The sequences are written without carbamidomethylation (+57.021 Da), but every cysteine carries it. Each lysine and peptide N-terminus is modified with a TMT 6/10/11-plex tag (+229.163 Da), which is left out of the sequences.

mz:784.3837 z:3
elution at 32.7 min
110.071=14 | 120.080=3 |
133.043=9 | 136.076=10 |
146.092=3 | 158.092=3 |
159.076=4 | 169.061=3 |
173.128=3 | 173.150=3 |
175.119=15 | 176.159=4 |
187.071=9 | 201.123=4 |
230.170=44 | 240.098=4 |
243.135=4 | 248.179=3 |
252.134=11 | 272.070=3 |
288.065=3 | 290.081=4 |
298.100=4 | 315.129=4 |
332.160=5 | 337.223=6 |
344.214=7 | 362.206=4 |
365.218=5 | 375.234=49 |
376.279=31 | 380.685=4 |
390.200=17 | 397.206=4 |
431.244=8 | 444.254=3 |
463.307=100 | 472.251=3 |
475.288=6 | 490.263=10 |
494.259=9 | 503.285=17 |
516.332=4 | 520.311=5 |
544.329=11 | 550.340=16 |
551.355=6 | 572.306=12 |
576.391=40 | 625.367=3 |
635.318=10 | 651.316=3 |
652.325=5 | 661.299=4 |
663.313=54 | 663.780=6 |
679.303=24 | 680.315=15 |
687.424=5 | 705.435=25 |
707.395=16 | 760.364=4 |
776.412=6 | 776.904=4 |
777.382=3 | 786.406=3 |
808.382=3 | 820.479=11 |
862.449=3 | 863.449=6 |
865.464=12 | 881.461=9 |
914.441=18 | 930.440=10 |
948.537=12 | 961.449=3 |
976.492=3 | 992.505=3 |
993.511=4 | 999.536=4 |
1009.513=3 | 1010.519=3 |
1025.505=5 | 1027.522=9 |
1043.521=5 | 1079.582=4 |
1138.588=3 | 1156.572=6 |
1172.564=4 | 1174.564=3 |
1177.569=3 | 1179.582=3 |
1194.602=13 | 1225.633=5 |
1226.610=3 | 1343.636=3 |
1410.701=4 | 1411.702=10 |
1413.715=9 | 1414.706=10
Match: CICPP[+15.9949]GLEGEQCEISK (about even, 55%)
Precursor neutral mass: 2350.129 Da
Explained peaks:
  463.307 y2
  663.313 b3
  230.170 cleaved tag
  576.391 y3
  376.279 y1
  705.435 y4
  503.285 b2
  390.200 b1
  865.464 y5
  635.318 a3
  930.440 b6
  133.043 C(cam) immonium
  344.214 y4-H2O++
  475.288 a2
  1043.521 b7
  1025.505 b7-H2O
  687.424 y4-H2O
  362.206 a1
  760.364 b4
  315.129 int(GEQ)
  1172.564 b8
  976.492 y6-NH3
  1179.582 y8

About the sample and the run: Organism(s): Homo sapiens. Sample conditions: material: vitreous humor. Proteolysis was carried out with trypsin. Instrument used: Orbitrap Exploris 480. Fragmentation used: HCD.